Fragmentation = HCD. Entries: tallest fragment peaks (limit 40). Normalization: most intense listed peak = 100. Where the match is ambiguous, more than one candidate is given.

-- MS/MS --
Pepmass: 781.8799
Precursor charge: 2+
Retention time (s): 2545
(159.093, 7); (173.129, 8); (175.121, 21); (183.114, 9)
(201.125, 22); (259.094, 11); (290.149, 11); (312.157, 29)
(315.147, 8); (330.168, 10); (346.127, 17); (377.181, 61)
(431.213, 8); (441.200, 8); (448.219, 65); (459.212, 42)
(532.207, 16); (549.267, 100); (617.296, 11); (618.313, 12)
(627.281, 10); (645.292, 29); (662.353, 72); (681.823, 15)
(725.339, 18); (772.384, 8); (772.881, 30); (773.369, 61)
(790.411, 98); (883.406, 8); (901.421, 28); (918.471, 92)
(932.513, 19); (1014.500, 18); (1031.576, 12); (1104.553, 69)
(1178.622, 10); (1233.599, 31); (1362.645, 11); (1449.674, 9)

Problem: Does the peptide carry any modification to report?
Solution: None to report.

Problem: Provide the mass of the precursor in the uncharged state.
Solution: Result 1561.745 Da; calc: (m/z − 1.00728) × 2.

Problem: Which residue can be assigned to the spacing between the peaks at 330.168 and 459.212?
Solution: Here the gap is 129.044, a match for glutamate (E) with its residue mass of 129.043.

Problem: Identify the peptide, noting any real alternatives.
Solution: ISEEWQQLTASDR - very strong

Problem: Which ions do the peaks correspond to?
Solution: 159.09 [W immonium], 173.13 [a2+], 175.12 [y1+], 183.11 [b2-H2O+], 201.13 [b2+], 259.09 [int(EE)], 290.15 [y2+], 312.16 [b3-H2O+], 315.15 [int(WQ)], 330.17 [b3+], 346.13 [int(SEE)], 377.18 [y3+], 441.20 [b4-H2O+], 448.22 [y4+], 459.21 [b4+], 532.21 [int(SEEW)], 549.27 [y5+], 617.30 [y10++], 627.28 [b5-H2O+], 645.29 [b5+], 662.35 [y6+], 681.82 [y11++], 725.34 [y12++], 772.88 [parent-H2O++], 773.37 [parent-NH3++], 790.41 [y7+], 883.41 [b7-H2O+], 918.47 [y8+], 1014.50 [b8+], 1104.55 [y9+], 1233.60 [y10+], 1362.65 [y11+], 1449.67 [y12+]

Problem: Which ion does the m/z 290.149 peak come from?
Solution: m/z 290.149 is assigned as y2+, that is, the last 2 residues (DR), charge 1+.